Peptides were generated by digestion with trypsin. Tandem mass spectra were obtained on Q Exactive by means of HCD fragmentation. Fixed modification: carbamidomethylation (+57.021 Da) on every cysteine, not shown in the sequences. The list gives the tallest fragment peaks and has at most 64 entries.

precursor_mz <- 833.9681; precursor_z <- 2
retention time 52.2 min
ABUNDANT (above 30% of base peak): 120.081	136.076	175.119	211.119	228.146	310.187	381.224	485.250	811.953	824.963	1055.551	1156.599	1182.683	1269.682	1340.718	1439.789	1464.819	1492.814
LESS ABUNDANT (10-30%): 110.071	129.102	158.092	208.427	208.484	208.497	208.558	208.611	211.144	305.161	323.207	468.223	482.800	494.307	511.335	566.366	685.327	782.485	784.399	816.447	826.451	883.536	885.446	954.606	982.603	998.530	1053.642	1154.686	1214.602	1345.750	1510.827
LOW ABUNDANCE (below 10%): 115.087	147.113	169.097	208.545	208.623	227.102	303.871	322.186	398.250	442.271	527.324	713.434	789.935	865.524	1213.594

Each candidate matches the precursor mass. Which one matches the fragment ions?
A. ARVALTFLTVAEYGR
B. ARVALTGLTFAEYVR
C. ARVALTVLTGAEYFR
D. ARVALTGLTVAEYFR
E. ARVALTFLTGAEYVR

D fits best.

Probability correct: 0.99
Peaks accounted for: 1182.683 b12, 1156.599 y10, 175.119 y1, 1439.789 y13, 485.250 y3, 211.119 b2-NH3, 1055.551 y9, 824.963 p-H2O++, 1340.718 y12, 136.076 immonium Y, 1269.682 y11, 310.187 b3-NH3, 1492.814 b14, 228.146 b2, 120.081 immonium F, 381.224 b4-NH3, 1464.819 a14, 1345.750 b13, 885.446 y7, 305.161 y2-NH3, 482.800 b10-H2O++, 883.536 b9, 1053.642 b11, 1154.686 a12, 468.223 y3-NH3, 982.603 b10, 685.327 y5, 784.399 y6, 998.530 y8, 782.485 b8, 158.092 y1-NH3, 511.335 b5, 954.606 a10, 494.307 b5-NH3, 322.186 y2, 789.935 y14-NH3++, 442.271 b9++, 865.524 b9-H2O, 527.324 b11++, 398.250 b4